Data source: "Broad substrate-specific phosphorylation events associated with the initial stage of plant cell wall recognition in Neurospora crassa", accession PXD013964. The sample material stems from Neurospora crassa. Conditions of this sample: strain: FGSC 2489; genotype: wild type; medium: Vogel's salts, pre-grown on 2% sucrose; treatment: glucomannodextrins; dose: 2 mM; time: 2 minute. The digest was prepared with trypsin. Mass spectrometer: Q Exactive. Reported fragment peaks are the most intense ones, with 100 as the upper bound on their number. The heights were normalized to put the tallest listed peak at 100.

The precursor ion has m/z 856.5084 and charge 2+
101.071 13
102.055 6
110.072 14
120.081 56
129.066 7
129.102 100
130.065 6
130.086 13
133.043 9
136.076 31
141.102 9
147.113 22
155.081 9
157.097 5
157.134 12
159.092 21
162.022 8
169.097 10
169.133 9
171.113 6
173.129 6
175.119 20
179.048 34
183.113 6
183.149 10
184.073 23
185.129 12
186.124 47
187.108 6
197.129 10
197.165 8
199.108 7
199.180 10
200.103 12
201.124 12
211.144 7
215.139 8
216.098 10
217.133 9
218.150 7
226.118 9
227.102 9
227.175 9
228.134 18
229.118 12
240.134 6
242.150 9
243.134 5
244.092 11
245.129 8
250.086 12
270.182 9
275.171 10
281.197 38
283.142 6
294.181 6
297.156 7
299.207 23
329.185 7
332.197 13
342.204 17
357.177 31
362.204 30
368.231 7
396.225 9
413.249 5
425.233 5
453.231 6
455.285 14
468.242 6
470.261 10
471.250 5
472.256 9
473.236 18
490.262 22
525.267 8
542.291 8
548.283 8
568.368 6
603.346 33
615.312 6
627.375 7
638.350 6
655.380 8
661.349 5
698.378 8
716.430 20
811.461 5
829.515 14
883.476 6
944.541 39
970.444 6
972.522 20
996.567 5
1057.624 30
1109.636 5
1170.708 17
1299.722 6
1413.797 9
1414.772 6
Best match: GKLNELIDIIIQSGAK (90%)
Calculated monoisotopic mass: 1710.9880 Da; Error: +8.3 ppm; Matched intensity: 50%; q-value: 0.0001; Protein match: Oxidoreductase (NCU09931, F5H9K1); Residues: 98-113; Species: Neurospora crassa
Fragment ions: 101.071 -> imm. Q; 102.055 -> imm. E; 129.102 -> y1-18; 130.086 -> y1-17; 147.113 -> y1; 169.097 -> b2-17; 186.124 -> b2; 201.124 -> y2-17; 216.098 -> internal SGA; 218.150 -> y2; 275.171 -> y3; 281.197 -> b3-18; 299.207 -> b3; 342.204 -> internal LID; 357.177 -> internal LNE; 362.204 -> y4; 396.225 -> b4-17; 413.249 -> b4; 455.285 -> internal LIDI; 470.261 -> internal LNEL; 472.256 -> y5-18; 473.236 -> y5-17; 490.262 -> y5; 525.267 -> b5-17; 542.291 -> b5; 603.346 -> y6; 638.350 -> b6-17; 655.380 -> b6; 716.430 -> y7; 829.515 -> y8; 944.541 -> y9; 996.567 -> b9; 1057.624 -> y10; 1170.708 -> y11; 1413.797 -> y13